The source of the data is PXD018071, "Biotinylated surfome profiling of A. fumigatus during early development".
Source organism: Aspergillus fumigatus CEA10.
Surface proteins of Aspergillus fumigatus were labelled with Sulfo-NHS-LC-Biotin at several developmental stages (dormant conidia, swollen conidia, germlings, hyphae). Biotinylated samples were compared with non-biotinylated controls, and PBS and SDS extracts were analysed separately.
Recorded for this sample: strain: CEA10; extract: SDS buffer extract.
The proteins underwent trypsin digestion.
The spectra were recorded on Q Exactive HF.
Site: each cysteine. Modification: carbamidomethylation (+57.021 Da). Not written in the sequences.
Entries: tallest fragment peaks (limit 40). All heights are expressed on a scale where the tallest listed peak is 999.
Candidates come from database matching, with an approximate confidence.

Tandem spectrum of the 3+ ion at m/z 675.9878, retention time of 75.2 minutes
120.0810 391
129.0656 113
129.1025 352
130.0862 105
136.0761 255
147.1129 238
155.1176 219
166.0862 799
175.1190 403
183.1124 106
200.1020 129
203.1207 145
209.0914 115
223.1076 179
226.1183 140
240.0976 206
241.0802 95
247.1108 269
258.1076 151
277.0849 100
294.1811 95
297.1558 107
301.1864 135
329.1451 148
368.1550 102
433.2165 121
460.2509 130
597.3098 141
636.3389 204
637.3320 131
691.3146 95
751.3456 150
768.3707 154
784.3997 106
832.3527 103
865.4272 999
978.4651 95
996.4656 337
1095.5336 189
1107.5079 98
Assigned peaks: 175.1190 is y1 +R, 460.2509 is y4 +AVD, 597.3098 is y5 +H, 768.3707 is y7 +GN, 865.4272 is y8 +P, 433.2165 is y8++, 996.4656 is y9 +M, 1095.5336 is y10 +V, 247.1108 is b2 +VM(+15.99), 832.3527 is b7, 751.3456 is y7-NH3, 978.4651 is y9-H2O, 183.1124 is b2-CH4SO, 329.1451 is internal QEA
Best match: VM(+15.99)EQQEAVVMPGNHAVDR
Probability correct: 99%
PTMs: oxidation on M2
Explained intensity: 41%
Bonds covered: 9 of 17
From protein: RNA polymerase II degradation factor 1 (KXV57_007049, A0A8H4HSN5)
Neutral mass: 2024.942 Da